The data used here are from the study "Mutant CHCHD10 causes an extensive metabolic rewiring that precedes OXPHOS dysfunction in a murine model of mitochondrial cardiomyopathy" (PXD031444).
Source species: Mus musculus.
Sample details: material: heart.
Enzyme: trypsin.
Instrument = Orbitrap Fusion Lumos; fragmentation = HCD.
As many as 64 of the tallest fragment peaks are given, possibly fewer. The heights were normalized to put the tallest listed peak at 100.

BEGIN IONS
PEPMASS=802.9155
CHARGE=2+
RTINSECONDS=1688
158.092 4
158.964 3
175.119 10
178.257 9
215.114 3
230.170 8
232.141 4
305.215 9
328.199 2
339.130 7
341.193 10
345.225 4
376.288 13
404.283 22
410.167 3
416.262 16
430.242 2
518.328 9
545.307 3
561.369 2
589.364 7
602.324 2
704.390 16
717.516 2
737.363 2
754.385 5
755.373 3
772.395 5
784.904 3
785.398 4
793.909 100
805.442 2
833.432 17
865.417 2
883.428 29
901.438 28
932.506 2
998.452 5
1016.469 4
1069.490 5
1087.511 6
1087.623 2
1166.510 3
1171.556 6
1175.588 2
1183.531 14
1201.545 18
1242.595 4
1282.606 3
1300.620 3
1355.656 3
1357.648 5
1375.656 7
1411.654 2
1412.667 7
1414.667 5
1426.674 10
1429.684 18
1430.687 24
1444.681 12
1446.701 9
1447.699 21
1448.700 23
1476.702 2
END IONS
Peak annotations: {"175.119": "y1", "901.438": "y7", "1016.469": "y8", "1087.511": "y9", "518.328": "b2", "589.364": "b3", "704.390": "b4", "1430.687": "b10", "158.092": "y1-NH3", "883.428": "y7-H2O", "998.452": "y8-H2O", "1069.490": "y9-H2O", "1412.667": "b10-H2O", "561.369": "a3", "793.909": "precursor-H2O++"}
Best hit: (tmtpro)-RGADDDRGPWR
Assignment confidence: fair, 75%
Close rivals: something unlisted [speculative, 25%]
Observed mass: 1603.816 Da